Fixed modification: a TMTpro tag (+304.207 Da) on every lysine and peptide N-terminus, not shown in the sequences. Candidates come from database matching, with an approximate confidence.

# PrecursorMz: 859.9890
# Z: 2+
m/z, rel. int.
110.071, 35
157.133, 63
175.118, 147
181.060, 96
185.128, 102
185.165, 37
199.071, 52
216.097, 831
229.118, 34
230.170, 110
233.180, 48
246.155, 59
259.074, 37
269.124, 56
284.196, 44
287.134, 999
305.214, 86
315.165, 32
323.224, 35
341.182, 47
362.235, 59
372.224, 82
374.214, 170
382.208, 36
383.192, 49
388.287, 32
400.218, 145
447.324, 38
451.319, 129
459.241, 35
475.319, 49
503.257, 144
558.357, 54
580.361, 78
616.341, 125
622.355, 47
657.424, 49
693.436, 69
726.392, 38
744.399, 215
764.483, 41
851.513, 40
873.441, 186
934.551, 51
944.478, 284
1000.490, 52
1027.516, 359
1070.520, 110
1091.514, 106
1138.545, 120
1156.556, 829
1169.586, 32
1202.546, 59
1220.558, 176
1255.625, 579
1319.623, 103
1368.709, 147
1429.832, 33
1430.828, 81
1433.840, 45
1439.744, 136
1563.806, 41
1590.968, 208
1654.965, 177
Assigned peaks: 451.32 = y1 +K | 580.36 = y2 +E | 764.48 = y4 +AI | 851.51 = y5 +S | 362.24 = b1 +G | 475.32 = b2 +L | 622.36 = b3 +M[+15.9949] | 934.55 = y6-CH4SO | 558.36 = b3-CH4SO | 657.42 = b4-CH4SO | 447.32 = a2 | 305.21 = intact tag
Match: GLM[+15.9949]VM[+15.9949]SAIEK
Match probability: 90%
Modified residues: oxidation on M3 and oxidation on M5; Calculated mass: 1717.9604 Da; Bond coverage: 7 of 9; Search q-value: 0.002; Source protein: Iron-sulfur cluster transfer protein NUBPL (Nubpl, Q9CWD8); Residues: 158-167; Organism: Mus musculus; Order not shown by the fragments: V4-M5, A7-I8

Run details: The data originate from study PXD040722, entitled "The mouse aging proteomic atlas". The sample was taken from Mus musculus. Sample details: strain: C57BL/6J; genotype: wild type; mixed in run: ages 6, 15, 24 and 30 months. The proteins had been digested by trypsin. What were the spectra measured on? Orbitrap Fusion Lumos.